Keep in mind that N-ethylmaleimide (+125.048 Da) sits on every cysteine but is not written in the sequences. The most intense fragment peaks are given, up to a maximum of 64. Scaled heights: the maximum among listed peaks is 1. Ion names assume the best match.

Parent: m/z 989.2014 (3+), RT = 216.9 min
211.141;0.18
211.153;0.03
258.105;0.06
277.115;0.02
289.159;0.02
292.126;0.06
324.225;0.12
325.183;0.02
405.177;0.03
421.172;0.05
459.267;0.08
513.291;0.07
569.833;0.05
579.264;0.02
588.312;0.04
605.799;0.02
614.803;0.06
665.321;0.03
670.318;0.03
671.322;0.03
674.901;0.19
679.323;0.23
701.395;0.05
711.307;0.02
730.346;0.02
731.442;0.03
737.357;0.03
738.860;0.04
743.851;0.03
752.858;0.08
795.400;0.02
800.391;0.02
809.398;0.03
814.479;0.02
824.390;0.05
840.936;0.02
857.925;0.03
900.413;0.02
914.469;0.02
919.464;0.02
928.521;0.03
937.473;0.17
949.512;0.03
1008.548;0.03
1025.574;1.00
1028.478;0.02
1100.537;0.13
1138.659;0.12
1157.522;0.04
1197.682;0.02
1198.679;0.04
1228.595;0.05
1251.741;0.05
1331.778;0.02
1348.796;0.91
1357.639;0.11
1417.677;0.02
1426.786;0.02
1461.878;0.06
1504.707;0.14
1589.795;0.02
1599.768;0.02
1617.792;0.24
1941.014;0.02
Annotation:
* 289.159 = y2
* 459.267 = y4
* 588.312 = y5
* 701.395 = y6
* 814.479 = y7
* 928.521 = y8
* 1025.574 = y9
* 513.291 = y9^2
* 1138.659 = y10
* 569.833 = y10^2
* 1251.741 = y11
* 1348.796 = y12
* 674.901 = y12^2
* 1461.878 = y13
* 731.442 = y13^2
* 711.307 = b8
* 824.390 = b9
* 937.473 = b10
* 1100.537 = b11
* 1228.595 = b12
* 614.803 = b12^2
* 1357.639 = b13
* 679.323 = b13^2
* 1504.707 = b14
* 752.858 = b14^2
* 1617.792 = b15
* 809.398 = b15^2
* 857.925 = b16^2
* 914.469 = b17^2
* 1941.014 = b18
* 1008.548 = y9-NH3
* 1331.778 = y12-NH3
* 919.464 = b10-H2O
* 605.799 = b12-H2O^2
* 670.318 = b13-H2O^2
* 743.851 = b14-H2O^2
* 1599.768 = b15-H2O
* 800.391 = b15-H2O^2
* 1589.795 = a15
* 405.177 = internal-QEF
* 421.172 = internal-YQE
Plausible peptides:
  SIGGGSHDLLYQEFLPLLPNLLEGLNR | firm, 99%
PTMs: none; Formula: C135H213N35O40; Precursor error: +3.9 ppm; Explained intensity: 83%; Bond coverage: 17 of 26; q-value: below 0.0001; Protein match: Transcription-associated protein 1 (Nipped-A, Q8I8U7); Precursor neutral mass: 2964.582 Da

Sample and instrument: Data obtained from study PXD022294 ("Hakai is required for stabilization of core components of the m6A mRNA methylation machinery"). Organism: Drosophila melanogaster. Conditions of this sample: strain: S2R+; material: cells; genotype: control knockdown (lacZ dsRNA). Peptides were generated by digestion with trypsin. For these measurements the instrument was Q Exactive Plus and fragmentation was done by HCD.